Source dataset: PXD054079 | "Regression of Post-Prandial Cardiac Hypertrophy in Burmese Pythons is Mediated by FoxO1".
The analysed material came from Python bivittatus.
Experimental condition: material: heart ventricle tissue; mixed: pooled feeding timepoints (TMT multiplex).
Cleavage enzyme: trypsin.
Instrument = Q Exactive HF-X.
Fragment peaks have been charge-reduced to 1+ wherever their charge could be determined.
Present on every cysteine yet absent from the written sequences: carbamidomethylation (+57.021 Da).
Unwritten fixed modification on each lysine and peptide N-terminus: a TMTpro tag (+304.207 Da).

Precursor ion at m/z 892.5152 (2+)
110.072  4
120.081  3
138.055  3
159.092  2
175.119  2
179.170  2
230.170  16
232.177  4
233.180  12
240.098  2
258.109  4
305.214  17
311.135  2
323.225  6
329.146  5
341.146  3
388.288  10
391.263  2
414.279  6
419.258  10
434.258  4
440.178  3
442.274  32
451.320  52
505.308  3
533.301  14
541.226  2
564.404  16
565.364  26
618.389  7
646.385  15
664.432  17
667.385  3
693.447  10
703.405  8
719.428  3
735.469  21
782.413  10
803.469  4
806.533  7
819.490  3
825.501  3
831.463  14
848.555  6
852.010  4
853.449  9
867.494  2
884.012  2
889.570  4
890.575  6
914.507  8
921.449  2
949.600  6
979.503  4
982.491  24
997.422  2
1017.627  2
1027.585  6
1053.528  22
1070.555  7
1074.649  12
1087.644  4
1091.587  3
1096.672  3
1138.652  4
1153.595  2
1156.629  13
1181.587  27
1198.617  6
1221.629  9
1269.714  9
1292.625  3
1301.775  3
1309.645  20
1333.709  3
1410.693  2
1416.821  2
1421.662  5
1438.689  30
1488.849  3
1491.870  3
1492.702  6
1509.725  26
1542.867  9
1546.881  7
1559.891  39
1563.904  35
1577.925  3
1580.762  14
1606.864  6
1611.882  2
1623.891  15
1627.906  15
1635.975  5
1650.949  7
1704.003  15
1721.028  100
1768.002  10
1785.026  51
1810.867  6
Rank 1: NNLGQM(ox)LEIK (confident, 99%)
Mods: oxidation on M6
Elemental formula: C65[13C]14H136N16[15N]4O23S
Error: -0.0 ppm
Backbone bonds with an ion: 9 of 9
Taxon: Python bivittatus
Measured neutral mass: 1783.016 Da
Residues whose order the peaks leave open: none
Ions assigned:
* 305.214 = whole tag
* 391.263 = a1+
* 419.258 = b1+
* 451.320 = y1+
* 505.308 = a2+
* 533.301 = b2+
* 564.404 = y2+
* 618.389 = a3+
* 646.385 = b3+
* 693.447 = y3+
* 703.405 = b4+
* 803.469 = a5+
* 806.533 = y4+
* 831.463 = b5+
* 889.570 = y5-CH4SO+
* 914.507 = b6-CH4SO+
* 1017.627 = y6-CH4SO+
* 1027.585 = b7-CH4SO+
* 1074.649 = y7-CH4SO+
* 1091.587 = b7+
* 1138.652 = y7+
* 1156.629 = b8-CH4SO+
* 1269.714 = b9-CH4SO+
* 1301.775 = y9-CH4SO+
* 1333.709 = b9+